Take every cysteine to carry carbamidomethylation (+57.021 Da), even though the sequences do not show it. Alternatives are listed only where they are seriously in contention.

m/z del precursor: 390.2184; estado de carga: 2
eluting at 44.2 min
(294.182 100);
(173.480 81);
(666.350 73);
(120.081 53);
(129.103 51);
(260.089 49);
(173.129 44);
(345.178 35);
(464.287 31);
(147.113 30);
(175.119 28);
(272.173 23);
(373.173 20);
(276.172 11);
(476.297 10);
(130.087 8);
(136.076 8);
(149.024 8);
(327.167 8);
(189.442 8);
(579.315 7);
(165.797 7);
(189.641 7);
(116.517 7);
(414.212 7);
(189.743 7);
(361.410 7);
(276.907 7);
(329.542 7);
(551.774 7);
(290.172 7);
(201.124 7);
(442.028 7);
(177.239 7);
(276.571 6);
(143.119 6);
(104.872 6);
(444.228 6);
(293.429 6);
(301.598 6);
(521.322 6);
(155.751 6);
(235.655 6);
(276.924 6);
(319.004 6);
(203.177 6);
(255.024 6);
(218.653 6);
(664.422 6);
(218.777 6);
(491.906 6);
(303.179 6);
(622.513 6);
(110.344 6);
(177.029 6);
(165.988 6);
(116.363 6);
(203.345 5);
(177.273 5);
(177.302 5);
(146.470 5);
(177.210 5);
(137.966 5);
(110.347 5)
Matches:
- ISDGIFK (99%)
Mods: none; Formula: C36H58N8O11; Theoretical neutral mass: 778.4225 Da; Share of listed intensity explained: 54%; Bond coverage: 6 of 6; Protein's organism: Nitratidesulfovibrio vulgaris; Measured neutral mass: 778.422 Da; Order taken from the database: none
Explained peaks: F immonium at 120.081, y1-H2O at 129.103, y1-NH3 at 130.087, y1 at 147.113, a2 at 173.129, b2 at 201.124, internal-SDG at 260.089, y2-H2O at 276.172, y2 at 294.182, a4 at 345.178, b4 at 373.173, y4 at 464.287, y5 at 579.315, y6 at 666.350

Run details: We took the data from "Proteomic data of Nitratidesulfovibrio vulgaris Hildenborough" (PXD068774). The sample under study is from Nitratidesulfovibrio vulgaris str. Hildenborough. enzyme=trypsin. Spectra were acquired by HCD fragmentation; the instrument was Orbitrap Fusion.